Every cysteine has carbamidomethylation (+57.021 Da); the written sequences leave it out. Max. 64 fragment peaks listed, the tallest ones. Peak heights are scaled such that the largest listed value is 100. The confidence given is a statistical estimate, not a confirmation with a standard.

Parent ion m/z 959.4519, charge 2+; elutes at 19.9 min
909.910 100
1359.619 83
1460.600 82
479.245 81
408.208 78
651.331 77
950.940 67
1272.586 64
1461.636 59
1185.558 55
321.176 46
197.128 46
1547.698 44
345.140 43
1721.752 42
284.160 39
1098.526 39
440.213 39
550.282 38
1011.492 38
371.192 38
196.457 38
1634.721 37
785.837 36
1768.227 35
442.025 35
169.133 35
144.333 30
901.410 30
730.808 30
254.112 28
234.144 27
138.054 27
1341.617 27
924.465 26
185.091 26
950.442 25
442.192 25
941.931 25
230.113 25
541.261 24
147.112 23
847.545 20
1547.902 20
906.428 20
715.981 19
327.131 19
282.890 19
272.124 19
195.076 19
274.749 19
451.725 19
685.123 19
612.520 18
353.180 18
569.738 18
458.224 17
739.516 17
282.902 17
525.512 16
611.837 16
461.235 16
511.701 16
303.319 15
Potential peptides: {"VPSSSTSSSSSSSVTAASSSK": "99%"}
Theoretical neutral mass: 1916.8811 Da | Share of listed intensity explained: 63% | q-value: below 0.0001 | Species: Sparus aurata | Precursor neutral mass: 1916.889 Da | Residues the ladder does not order: S12-V14
Fragment annotation: y1 = 147.112, a2 = 169.133, internal-PS = 185.091, b2 = 197.128, internal-AAS = 230.113, y2 = 234.144, internal-PSS-H2O = 254.112, internal-PSS = 272.124, b3 = 284.160, y3 = 321.176, b4-H2O = 353.180, b4 = 371.192, y4 = 408.208, b5-H2O = 440.213, b5 = 458.224, y5-H2O = 461.235, y5 = 479.245, b6-H2O = 541.261, y6 = 550.282, y7 = 651.331, y20 2+ = 909.910, y10 = 924.465, prec-H2O 2+ = 950.442, prec-NH3 2+ = 950.940, y11 = 1011.492, y12 = 1098.526, y13 = 1185.558, y14 = 1272.586, y15-H2O = 1341.617, y15 = 1359.619, y17 = 1547.698, y18 = 1634.721, y19 = 1721.752

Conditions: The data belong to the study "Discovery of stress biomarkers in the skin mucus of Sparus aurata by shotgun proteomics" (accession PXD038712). In terms of species, the sample is from Sparus aurata. Sample details: material: skin mucus; treatment: hypoxia. enzyme=trypsin. The instrument used was Q Exactive.